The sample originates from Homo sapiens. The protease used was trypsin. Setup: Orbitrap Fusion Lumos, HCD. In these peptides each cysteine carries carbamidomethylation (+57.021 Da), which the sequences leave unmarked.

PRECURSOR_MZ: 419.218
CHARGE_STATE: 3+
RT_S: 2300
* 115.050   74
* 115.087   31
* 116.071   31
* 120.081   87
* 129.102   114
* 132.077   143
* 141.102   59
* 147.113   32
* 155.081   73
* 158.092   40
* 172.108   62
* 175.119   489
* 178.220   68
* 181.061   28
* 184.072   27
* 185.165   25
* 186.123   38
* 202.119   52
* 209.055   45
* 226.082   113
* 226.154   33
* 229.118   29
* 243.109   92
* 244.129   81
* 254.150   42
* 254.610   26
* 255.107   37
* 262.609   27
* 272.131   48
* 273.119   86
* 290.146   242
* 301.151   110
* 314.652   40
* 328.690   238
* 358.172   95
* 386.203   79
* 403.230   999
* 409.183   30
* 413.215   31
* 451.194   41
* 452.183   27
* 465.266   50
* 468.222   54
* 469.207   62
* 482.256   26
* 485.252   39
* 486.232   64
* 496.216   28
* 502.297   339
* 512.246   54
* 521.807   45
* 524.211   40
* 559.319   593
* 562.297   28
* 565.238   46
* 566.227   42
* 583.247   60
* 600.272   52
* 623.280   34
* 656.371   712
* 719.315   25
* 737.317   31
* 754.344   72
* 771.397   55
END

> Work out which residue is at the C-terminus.
R, that is, arginine.

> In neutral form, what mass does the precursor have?
1254.632 Da, which is the difference m/z − 1.00728 multiplied by 3.

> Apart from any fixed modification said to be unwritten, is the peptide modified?
Yes. To be listed: a diglycine remnant of ubiquitin on K3.

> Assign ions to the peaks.
| m/z | ion |
|---|---|
| 175.119 | y1 |
| 290.146 | y2 |
| 403.230 | y3 |
| 202.119 | y3++ |
| 502.297 | y4 |
| 559.319 | y5 |
| 656.371 | y6 |
| 328.690 | y6++ |
| 771.397 | y7 |
| 386.203 | y7++ |
| 243.109 | b2 |
| 600.272 | b4 |
| 754.344 | b6 |
| 158.092 | y1-NH3 |
| 273.119 | y2-NH3 |
| 562.297 | y9-H2O++ |
| 226.082 | b2-NH3 |
| 468.222 | b3-NH3 |
| 583.247 | b4-NH3 |
| 737.317 | b6-NH3 |
| 413.215 | prec-H2O+++ |
| 155.081 | internal PG |
| 229.118 | internal LD |
| 254.150 | internal PGV |
| 358.172 | internal K(gg)D |
| 486.232 | internal QK(gg)D |
| 512.246 | internal K(gg)DPG |

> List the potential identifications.
* NQK(gg)DPGVLDR (secure, 99%)

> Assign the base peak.
That peak, m/z 403.230, is y3: the last 3 residues (LDR), charge 1+.

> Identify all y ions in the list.
y1, y2, y3, y4, y5, y6 and y7.

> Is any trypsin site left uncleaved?
None were missed.

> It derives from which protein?
Protein S100-A11 (S100A11, P31949), residues 53 to 62.